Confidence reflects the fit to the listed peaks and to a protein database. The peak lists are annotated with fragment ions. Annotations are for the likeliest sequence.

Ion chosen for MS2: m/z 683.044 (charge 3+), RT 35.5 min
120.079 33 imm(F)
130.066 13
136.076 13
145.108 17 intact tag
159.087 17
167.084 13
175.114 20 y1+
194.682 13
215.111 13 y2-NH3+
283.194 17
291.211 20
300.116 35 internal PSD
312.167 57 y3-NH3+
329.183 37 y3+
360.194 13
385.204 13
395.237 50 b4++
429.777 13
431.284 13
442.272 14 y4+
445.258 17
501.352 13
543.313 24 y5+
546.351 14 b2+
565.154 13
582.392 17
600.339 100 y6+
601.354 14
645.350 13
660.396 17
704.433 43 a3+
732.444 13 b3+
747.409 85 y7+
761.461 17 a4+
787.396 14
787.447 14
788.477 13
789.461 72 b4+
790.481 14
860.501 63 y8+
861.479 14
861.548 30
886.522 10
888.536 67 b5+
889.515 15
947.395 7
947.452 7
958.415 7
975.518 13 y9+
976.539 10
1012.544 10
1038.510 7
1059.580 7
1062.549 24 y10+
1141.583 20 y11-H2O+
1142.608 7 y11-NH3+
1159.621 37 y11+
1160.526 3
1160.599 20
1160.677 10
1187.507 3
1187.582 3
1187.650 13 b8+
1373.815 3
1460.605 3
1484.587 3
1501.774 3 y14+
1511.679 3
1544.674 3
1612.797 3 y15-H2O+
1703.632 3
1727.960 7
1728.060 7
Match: [iTRAQ4plex]-K[iTRAQ4plex]EWGVPSDLFGTLPGR [secure, 99%]
Formula: C89[13C]6H147N23[15N]2O25
Intensity explained: 64%
Precursor neutral mass: 2046.110 Da

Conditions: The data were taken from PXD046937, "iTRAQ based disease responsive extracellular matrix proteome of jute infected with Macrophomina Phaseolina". Taxon: Corchorus olitorius. The study asks how the extracellular matrix (cell wall) proteome of jute seedlings changes over time after infection with the stem rot fungus Macrophomina phaseolina. An uninfected control and samples taken at 24, 48 and 96 hours post infection were labelled with iTRAQ 4-plex, pooled, split by SCX into eight fractions and analysed by LC-MS/MS, with four biological replicates described. Conditions of this sample: run type: fraction series; material: seedling extracellular matrix; extract: CaCl2-extracted cell wall proteins; itraq mix: uninfected control (114), Macrophomina phaseolina infected 24 h (115), 48 h (116), 96 h (117); fraction: SCX fraction 5. enzyme=trypsin. These spectra were measured on TripleTOF 6600.